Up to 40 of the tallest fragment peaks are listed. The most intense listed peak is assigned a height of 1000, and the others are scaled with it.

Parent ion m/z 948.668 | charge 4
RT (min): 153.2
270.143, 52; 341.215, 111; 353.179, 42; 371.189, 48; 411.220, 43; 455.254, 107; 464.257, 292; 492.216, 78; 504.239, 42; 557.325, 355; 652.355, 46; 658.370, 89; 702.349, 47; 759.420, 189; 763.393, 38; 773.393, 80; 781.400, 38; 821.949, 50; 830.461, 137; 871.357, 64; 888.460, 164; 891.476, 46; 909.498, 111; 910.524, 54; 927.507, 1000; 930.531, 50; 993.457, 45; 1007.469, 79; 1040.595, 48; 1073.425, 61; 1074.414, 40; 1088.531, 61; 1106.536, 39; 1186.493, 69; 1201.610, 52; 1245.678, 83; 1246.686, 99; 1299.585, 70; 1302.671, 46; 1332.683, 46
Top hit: GHDLS(+79.97)PLASDILTNTS(+79.97)GSMDEGDDYLPATTPALEK
How sure: unlikely
Close rivals: GHDLS(+79.97)PLASDILTNTSGS(+79.97)MDEGDDYLPATTPALEK, unlikely; GHDLS(+79.97)PLASDILTNT(+79.97)SGSMDEGDDYLPATTPALEK, unlikely; GHDLS(+79.97)PLASDILTNTSGSMDEGDDY(+79.97)LPATTPALEK, unlikely
Precursor neutral mass: 3790.643 Da
Fragment assignments for the leading candidate:
270.143, 52 (internal PAT); 341.215, 111 (none); 353.179, 42 (none); 371.189, 48 (internal PATT); 411.220, 43 (internal PALE); 455.254, 107 (y9-H2O++); 464.257, 292 (y9++); 492.216, 78 (b5-H3PO4); 504.239, 42 (none); 557.325, 355 (y5); 652.355, 46 (none); 658.370, 89 (y6); 702.349, 47 (b7-H3PO4); 759.420, 189 (y7); 763.393, 38 (none); 773.393, 80 (b8-H3PO4); 781.400, 38 (none); 821.949, 50 (none); 830.461, 137 (y8); 871.357, 64 (b8); 888.460, 164 (none); 891.476, 46 (none); 909.498, 111 (y9-H2O); 910.524, 54 (none); 927.507, 1000 (y9); 930.531, 50 (none); 993.457, 45 (none); 1007.469, 79 (none); 1040.595, 48 (y10); 1073.425, 61 (b10); 1074.414, 40 (none); 1088.531, 61 (b11-H3PO4); 1106.536, 39 (none); 1186.493, 69 (b11); 1201.610, 52 (b12-H3PO4); 1245.678, 83 (none); 1246.686, 99 (none); 1299.585, 70 (b12); 1302.671, 46 (b13-H3PO4); 1332.683, 46 (none)

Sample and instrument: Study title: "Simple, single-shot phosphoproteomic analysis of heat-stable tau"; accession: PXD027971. Organisms in this study: Macaca mulatta and Rattus norvegicus. Recorded for this sample: material: dorsolateral prefrontal cortex; time: 25.3 years of age; age group: aged; extract: heat-stable fraction, TiO2 phosphopeptide enrichment. Peptides were generated by digestion with trypsin. These spectra were measured on Q Exactive.